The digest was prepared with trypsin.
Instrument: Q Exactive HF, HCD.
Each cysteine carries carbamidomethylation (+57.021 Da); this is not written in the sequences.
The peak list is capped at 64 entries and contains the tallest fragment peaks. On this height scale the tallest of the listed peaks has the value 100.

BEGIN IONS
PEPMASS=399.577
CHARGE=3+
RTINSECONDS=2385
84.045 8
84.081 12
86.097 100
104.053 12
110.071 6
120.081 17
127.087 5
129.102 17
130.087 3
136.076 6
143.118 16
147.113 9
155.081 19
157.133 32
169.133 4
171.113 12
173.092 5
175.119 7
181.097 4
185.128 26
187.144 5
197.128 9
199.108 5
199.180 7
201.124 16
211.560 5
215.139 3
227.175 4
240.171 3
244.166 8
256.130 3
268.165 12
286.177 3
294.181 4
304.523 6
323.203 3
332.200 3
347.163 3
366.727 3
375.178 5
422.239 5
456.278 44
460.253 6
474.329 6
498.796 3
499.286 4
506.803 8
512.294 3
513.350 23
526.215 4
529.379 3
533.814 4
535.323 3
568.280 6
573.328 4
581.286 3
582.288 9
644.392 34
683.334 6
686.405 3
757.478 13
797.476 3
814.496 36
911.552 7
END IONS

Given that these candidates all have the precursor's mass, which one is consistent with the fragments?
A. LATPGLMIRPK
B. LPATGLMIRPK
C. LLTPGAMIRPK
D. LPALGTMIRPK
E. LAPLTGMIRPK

A, namely LATPGLMIRPK. Totals of matched b and y ions: 11 for A, 6 for B, 5 for C, 4 for D and 6 for E.

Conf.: 99%
Fragment ions: {"147.113": "y1", "244.166": "y2", "513.350": "y4", "644.392": "y5", "757.478": "y6", "814.496": "y7", "911.552": "y8", "456.278": "y8^2+", "304.523": "y8^3+", "506.803": "y9^2+", "185.128": "b2", "286.177": "b3", "129.102": "y1-H2O", "130.087": "y1-NH3", "797.476": "y7-NH3", "268.165": "b3-H2O", "422.239": "b5-H2O", "535.323": "b6-H2O", "157.133": "a2", "127.087": "int(PG-CO)", "143.118": "int(GL-CO)", "155.081": "int(PG)", "171.113": "int(GL)", "173.092": "int(AT)", "181.097": "int(TP-H2O)", "199.108": "int(TP)", "256.130": "int(TPG)", "512.294": "int(PGLMI)", "84.081": "imm. K-NH3", "86.097": "imm. L/I", "104.053": "imm. M"}